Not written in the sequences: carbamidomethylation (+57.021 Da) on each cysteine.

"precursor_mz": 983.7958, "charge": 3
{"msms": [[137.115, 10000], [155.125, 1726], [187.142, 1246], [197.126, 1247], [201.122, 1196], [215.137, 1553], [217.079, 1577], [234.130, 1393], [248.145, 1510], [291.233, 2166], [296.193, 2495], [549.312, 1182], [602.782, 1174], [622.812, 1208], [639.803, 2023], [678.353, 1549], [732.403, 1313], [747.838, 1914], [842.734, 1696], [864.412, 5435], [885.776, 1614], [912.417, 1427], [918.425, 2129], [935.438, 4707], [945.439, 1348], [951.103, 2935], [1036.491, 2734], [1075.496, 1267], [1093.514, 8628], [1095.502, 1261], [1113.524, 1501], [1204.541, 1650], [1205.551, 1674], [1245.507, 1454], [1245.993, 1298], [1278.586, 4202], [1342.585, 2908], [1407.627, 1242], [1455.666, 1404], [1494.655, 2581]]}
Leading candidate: LTVENS(+79.97)PK(+8.01)QEAGISEGQGTAGEEEEK(+8.01)K(+8.01), probability 95%
PTMs: phosphorylation on S6, a heavy SILAC label on K8, a heavy SILAC label on K26 and a heavy SILAC label on K27 | Theoretical neutral mass: 2948.3714 Da | Bond coverage: 14 of 26 | Measured neutral mass: 2948.366 Da | Residues the ladder does not order: L1-T2, V3-S6, P7-G12, G16-Q17, G21-E22
Assigned peaks:
* 137.115 = y1-H2O
* 155.125 = y1
* 187.142 = a2
* 197.126 = b2-H2O
* 201.122 = internal-TV
* 215.137 = b2
* 217.079 = internal-SE
* 291.233 = y2
* 296.193 = b3-H2O
* 549.312 = y4
* 602.782 = y11-NH3++
* 622.812 = b12-H3PO4++
* 639.803 = y12++
* 678.353 = y5
* 747.838 = y14++
* 864.412 = y7
* 918.425 = y8-NH3
* 935.438 = y8
* 951.103 = precursor-H3PO4+++
* 1036.491 = y9
* 1075.496 = y10-H2O
* 1093.514 = y10
* 1113.524 = y21++
* 1204.541 = y11-NH3
* 1205.551 = y11-NH3 13C
* 1278.586 = y12
* 1342.585 = b12
* 1407.627 = y13
* 1455.666 = b13
* 1494.655 = y14

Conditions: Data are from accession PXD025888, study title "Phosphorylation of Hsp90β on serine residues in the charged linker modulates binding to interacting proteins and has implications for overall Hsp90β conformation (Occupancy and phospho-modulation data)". Taxonomy: Homo sapiens. MS used: Orbitrap Fusion.